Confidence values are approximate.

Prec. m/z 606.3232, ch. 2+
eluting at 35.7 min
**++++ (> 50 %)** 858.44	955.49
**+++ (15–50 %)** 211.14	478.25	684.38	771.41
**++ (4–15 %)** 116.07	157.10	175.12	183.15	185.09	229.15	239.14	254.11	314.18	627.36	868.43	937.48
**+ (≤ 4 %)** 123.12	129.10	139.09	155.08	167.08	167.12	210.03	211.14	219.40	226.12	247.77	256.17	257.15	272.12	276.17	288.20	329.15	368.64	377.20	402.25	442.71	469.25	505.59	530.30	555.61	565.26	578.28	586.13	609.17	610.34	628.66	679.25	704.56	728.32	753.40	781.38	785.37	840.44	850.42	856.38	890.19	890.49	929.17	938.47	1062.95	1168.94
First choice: [+42.0106]-TLPSSGPQNLR [firm, 99%]
Modifications: acetylation on the N-terminus; Theoretical neutral mass: 1210.6306 Da; Error: +1.0 ppm; Intensity explained: 85%; Cleavages seen: 9 of 10; From protein: Collagen alpha-1(XIV) chain (COL14A1, Q05707); Protein positions: 826-836; Order not fixed by the main ion series: T1-L2
Ion assignments: 175.12 (y1), 288.20 (y2), 402.25 (y3), 530.30 (y4), 627.36 (y5), 314.18 (y5 2+), 684.38 (y6), 771.41 (y7), 858.44 (y8), 955.49 (y9), 478.25 (y9 2+), 257.15 (b2), 610.34 (y5-NH3), 753.40 (y7-H2O), 377.20 (y7-H2O 2+), 840.44 (y8-H2O), 937.48 (y9-H2O), 938.47 (y9-NH3), 469.25 (y9-H2O 2+), 239.14 (b2-H2O), 116.07 (a1), 229.15 (a2), 155.08 (internal-GP), 167.08 (internal-PS-H2O), 183.15 (internal-LP-CO), 185.09 (internal-PS), 211.14 (internal-LP), 226.12 (internal-PQ), 254.11 (internal-PSS-H2O), 272.12 (internal-PSS), 329.15 (internal-PSSG)
Probably mixed in: VGVVQYSSDTR (2+, m/z 605.81): 157.10 (b2), 256.17 (b3), 276.17 (y2), 565.26 (y5), 728.32 (y6), 856.38 (y7)

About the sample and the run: The sample is from Homo sapiens. Recorded for this sample: clinical group: histologically normal; time: adult; material: testis; extract: SDS-PAGE gel protein fractionation; method: gel fractionation, LTQ Orbitrap Elite; fraction: 03. Digest: trypsin. The data were collected using HCD fragmentation.